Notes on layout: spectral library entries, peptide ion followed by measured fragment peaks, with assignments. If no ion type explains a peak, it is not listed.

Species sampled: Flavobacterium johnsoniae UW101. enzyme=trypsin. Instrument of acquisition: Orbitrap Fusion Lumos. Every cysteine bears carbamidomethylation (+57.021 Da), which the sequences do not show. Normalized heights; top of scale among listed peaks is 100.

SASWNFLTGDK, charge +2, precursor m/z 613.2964
- 120.081 / 6% = imm(F)
- 129.102 / 7% = y1-H2O
- 130.086 / 4% = y1-NH3
- 131.081 / 67% = a2
- 147.113 / 10% = y1
- 159.076 / 49% = b2
- 159.092 / 41% = imm(W)
- 218.114 / 3% = a3
- 228.098 / 6% = b3-H2O
- 234.124 / 4% = int(NF-CO)
- 246.109 / 11% = b3
- 246.124 / 35% = int(SW-CO)
- 256.109 / 4% = int(SW-H2O)
- 262.119 / 4% = int(NF)
- 262.140 / 6% = y2
- 274.119 / 27% = int(SW)
- 301.130 / 5% = int(WN)
- 301.149 / 2% = y3-H2O
- 319.162 / 25% = y3
- 375.203 / 7% = int(NFL)
- 387.188 / 4% = int(LTGD)
- 388.163 / 8% = int(SWN)
- 402.199 / 3% = y4-H2O
- 414.178 / 5% = b4-H2O
- 420.209 / 55% = y4
- 448.198 / 3% = int(WNF)
- 476.251 / 3% = int(NFLT)
- 482.233 / 4% = y8-NH3++
- 515.283 / 3% = y5-H2O
- 529.205 / 3% = b5-NH3
- 533.293 / 32% = y5
- 534.256 / 3% = y9++
- 535.231 / 6% = int(SWNF)
- 680.361 / 45% = y6
- 776.397 / 3% = y7-H2O
- 777.378 / 13% = y7-NH3
- 794.404 / 100% = y7
- 962.475 / 2% = y8-H2O
- 963.459 / 3% = y8-NH3
- 964.447 / 5% = b9
- 980.482 / 41% = y8
- 1049.501 / 4% = y9-H2O
- 1067.514 / 63% = y9
Match confidence: 99%

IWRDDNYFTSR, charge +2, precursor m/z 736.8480
- 136.075 / 14% = imm(Y)
- 157.107 / 7% = y1-H2O
- 158.092 / 16% = y1-NH3
- 159.091 / 15% = imm(W)
- 175.118 / 51% = y1
- 245.124 / 20% = y2-NH3
- 272.174 / 20% = a2
- 300.169 / 17% = b2
- 346.172 / 20% = y3-NH3
- 363.197 / 15% = y3
- 456.269 / 15% = b3
- 510.265 / 15% = y4
- 571.297 / 19% = b4
- 578.753 / 9% = y9-NH3++
- 579.256 / 11% = y9-NH3++ isotope
- 587.268 / 16% = y9++
- 671.792 / 21% = y10-NH3++
- 673.331 / 16% = y5
- 680.304 / 17% = y10++
- 686.323 / 77% = b5
- 727.841 / 45% = prec-H2O++
- 728.343 / 49% = prec-H2O++ isotope
- 770.346 / 11% = y6-NH3
- 787.370 / 100% = y6
- 800.368 / 15% = b6
- 902.396 / 35% = y7
- 935.435 / 17% = a7
- 963.430 / 30% = b7
- 1000.399 / 11% = y8-NH3
- 1017.424 / 64% = y8
- 1082.496 / 24% = a8
- 1110.494 / 39% = b8
- 1156.497 / 55% = y9-NH3
- 1211.537 / 14% = b9
- 1298.573 / 20% = b10
- 1342.578 / 29% = y10-NH3
Match confidence: 99%